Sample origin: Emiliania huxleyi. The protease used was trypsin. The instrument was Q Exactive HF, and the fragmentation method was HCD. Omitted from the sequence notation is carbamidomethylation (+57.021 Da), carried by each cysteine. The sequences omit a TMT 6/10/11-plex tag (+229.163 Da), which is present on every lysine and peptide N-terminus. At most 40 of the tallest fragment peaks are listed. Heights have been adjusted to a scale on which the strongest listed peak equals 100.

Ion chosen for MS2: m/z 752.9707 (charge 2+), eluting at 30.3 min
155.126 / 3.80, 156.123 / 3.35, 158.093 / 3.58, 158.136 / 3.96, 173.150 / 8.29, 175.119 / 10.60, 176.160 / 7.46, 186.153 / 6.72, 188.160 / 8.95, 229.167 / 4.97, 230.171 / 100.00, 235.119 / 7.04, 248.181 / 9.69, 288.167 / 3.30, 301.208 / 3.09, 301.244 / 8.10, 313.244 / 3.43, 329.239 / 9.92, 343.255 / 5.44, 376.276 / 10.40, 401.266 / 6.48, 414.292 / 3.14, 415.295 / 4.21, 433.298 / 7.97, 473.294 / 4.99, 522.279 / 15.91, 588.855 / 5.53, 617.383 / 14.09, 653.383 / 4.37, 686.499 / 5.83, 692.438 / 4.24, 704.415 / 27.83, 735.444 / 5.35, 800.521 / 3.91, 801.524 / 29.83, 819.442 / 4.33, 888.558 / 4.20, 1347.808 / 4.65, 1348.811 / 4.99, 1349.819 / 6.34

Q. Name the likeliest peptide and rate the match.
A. VKDSPSGK (confidence 0.99)

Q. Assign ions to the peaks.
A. y1+ at 376.276 | y2+ at 433.298 | y4+ at 617.383 | y5+ at 704.415 | y6+ at 819.442 | y7++ at 588.855 | b1+ at 329.239 | b2+ at 686.499 | b3+ at 801.524 | b4+ at 888.558 | a1+ at 301.244 | whole tag at 230.171

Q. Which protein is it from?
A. phosphopyruvate hydratase (EMIHUDRAFT_465926, R1D5G4), residues 286 to 293.